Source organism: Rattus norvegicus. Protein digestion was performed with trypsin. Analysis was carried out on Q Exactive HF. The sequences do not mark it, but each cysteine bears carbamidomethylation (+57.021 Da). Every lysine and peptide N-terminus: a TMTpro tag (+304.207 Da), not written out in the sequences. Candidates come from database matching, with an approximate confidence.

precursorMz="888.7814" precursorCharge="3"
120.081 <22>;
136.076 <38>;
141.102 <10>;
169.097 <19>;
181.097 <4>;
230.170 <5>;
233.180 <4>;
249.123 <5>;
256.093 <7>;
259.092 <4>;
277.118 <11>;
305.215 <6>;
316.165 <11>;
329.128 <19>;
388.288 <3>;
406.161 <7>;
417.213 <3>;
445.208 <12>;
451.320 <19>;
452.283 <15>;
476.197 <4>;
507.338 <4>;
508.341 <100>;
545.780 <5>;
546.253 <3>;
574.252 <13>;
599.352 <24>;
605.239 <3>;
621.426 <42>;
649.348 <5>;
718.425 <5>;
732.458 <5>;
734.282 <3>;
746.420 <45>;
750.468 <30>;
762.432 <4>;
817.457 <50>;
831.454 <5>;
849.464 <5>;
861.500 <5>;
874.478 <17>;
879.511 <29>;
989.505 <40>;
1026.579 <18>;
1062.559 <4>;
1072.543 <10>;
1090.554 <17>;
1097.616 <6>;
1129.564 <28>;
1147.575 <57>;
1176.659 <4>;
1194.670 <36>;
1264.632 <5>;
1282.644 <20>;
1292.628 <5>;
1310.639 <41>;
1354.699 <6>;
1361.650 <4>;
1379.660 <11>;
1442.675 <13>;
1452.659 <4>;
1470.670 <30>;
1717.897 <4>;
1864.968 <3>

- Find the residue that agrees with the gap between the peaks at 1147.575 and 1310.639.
  Subtraction gives 163.064, which matches the residue mass of tyrosine (Y) (163.063).

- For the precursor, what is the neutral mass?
  Taking the proton mass 1.00728 off the m/z and then multiplying by 3 gives 2663.322 Da.

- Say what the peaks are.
    451.320 y1 +K
  508.341 y2 +G
  621.426 y3 +I
  750.468 y4 +E
  879.511 y5 +E
  1026.579 y6 +F
  1097.616 y7 +A
  1194.670 y8 +P
  1354.699 y9 +C
  452.283 b1 +F
  599.352 b2 +F
  746.420 b3 +F
  817.457 b4 +A
  874.478 b5 +G
  989.505 b6 +D
  1090.554 b7 +T
  1147.575 b8 +G
  1310.639 b9 +Y
  1470.670 b10 +C
  732.458 y4-H2O
  861.500 y5-H2O
  1176.659 y8-H2O
  1072.543 b7-H2O
  1129.564 b8-H2O
  1292.628 b9-H2O
  1452.659 b10-H2O
  718.425 a3
  1062.559 a7
  1282.644 a9
  1442.675 a10
  141.102 int PA-CO
  169.097 int PA
  249.123 int FE-CO
  259.092 int EE
  277.118 int FE
  316.165 int PAF
  329.128 int CPA
  406.161 int FEE
  445.208 int PAFE
  476.197 int CPAF
  574.252 int PAFEE
  120.081 immonium F
  136.076 immonium Y
  305.215 cleaved tag

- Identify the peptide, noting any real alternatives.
  FFFAGDTGYCPAFEEIGK (prob. 0.99)

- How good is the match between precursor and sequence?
  The m/z should be 888.7815 in theory, so the error is -0.1 ppm.

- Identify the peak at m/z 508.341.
  The signal at m/z 508.341 corresponds to y2, namely the last 2 residues (GK), charge 1+.

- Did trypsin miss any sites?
  There are none.